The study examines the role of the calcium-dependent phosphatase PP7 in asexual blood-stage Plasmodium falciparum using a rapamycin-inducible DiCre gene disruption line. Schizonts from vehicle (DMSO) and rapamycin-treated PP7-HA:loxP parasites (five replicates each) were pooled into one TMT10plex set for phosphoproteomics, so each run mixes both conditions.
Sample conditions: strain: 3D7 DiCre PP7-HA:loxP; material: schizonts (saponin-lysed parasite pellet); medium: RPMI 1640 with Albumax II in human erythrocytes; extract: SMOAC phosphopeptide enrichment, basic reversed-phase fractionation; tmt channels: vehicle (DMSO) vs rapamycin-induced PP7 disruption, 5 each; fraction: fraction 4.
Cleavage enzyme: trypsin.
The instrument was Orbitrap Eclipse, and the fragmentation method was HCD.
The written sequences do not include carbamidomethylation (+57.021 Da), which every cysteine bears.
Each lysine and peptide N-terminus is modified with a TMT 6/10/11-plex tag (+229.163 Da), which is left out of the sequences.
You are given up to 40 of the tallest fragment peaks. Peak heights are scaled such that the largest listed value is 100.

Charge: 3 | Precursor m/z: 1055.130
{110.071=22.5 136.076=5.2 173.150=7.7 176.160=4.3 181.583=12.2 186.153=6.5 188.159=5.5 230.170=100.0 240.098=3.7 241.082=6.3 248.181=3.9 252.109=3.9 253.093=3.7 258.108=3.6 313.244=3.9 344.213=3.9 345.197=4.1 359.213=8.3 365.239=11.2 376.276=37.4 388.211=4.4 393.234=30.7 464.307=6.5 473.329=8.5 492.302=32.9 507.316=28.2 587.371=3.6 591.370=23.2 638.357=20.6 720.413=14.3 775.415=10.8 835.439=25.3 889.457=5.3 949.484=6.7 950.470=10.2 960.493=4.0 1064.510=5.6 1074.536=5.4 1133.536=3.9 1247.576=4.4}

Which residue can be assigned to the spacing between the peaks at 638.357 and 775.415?
Measured gap 137.058 versus residue mass 137.059: a match to histidine (H).

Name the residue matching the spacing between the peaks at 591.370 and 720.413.
Difference 129.043, in line with glutamate (E) (residue mass 129.043).

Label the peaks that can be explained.
y1 at 376.276, y2 at 507.316, y3 at 638.357, y4 at 775.415, y4(2+) at 388.211, y5 at 889.457, y6 at 960.493, y7 at 1074.536, b1 at 393.234, b2 at 492.302, b3 at 591.370, b4 at 720.413, b5 at 835.439, b6 at 949.484, a1 at 365.239, a2 at 464.307, internal EQ-H2O at 240.098, internal NH at 252.109, internal EQ at 258.108, imm. H at 110.071, imm. Y at 136.076, tag ion at 230.170

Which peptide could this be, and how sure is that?
YVVEDNNS[+79.9663]NMEEEQVNANHMMK
Confidence in the match: good, 90%
Alternative assignments: -

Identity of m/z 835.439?
The peak at m/z 835.439 is b5: the first 5 residues (YVVED), charge 1+.